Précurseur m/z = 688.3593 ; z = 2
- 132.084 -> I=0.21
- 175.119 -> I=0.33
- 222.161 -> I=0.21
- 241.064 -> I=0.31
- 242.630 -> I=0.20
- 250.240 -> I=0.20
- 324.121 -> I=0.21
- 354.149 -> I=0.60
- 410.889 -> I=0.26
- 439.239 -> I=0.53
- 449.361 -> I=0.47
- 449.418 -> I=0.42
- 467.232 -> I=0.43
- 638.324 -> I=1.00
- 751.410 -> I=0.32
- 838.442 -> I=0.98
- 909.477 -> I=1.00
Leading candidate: C(pyrocam)PIIASLSFGATR
Posterior probability: 75%
Alternative assignments: none of these [25%]
Neutral mass: 1374.704 Da
Fragment assignments:
ion	m/z
y(1)	175.119
y(6)	638.324
y(7)	751.410
y(8)	838.442
y(9)	909.477
b(2)	241.064
b(3)	354.149
b(4)	467.232
a(4)	439.239

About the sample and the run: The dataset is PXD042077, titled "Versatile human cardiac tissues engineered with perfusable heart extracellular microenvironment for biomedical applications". organism=Sus scrofa domesticus. Experimental condition: material: decellularized heart extracellular matrix hydrogel. Protease used: trypsin. Instrument: Q Exactive HF; fragmentation: HCD.